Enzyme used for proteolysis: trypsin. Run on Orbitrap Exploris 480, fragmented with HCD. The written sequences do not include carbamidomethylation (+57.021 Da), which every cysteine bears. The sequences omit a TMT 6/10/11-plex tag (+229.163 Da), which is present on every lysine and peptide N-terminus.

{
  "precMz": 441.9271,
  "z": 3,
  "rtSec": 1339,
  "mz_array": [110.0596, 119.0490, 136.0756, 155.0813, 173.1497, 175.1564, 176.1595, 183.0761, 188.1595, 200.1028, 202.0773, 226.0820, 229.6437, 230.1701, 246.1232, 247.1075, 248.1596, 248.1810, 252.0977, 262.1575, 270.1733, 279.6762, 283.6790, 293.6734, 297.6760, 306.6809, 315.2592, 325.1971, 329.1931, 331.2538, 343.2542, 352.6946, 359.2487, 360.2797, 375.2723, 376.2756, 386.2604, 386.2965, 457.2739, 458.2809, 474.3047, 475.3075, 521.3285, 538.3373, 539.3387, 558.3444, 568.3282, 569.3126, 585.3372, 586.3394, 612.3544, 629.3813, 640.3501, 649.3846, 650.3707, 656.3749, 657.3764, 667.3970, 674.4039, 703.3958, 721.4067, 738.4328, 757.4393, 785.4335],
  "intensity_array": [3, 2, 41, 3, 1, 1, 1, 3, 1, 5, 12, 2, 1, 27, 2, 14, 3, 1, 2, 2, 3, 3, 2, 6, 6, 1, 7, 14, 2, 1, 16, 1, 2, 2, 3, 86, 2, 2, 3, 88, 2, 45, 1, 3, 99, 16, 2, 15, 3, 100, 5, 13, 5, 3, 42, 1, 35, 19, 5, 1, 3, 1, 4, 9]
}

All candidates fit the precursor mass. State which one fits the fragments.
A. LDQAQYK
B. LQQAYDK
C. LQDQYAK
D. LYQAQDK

A, i.e. LDQAQYK. Matched b and y ions per candidate: 10 for A, 2 for B, 4 for C and 2 for D.

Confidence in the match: 0.99
Annotated peaks: 136.08 imm. Y | 200.10 int QA | 230.17 intact tag | 270.17 y2^2+ | 315.26 a1 | 343.25 b1 | 359.25 y1-NH3 | 376.28 y1 | 458.28 b2 | 521.33 y2-H2O | 539.34 y2 | 558.34 a3 | 568.33 b3-H2O | 569.31 b3-NH3 | 586.34 b3 | 629.38 a4 | 640.35 b4-NH3 | 649.38 y3-H2O | 650.37 y3-NH3 | 657.38 b4 | 667.40 y3 | 721.41 y4-NH3 | 738.43 y4 | 757.44 a5 | 785.43 b5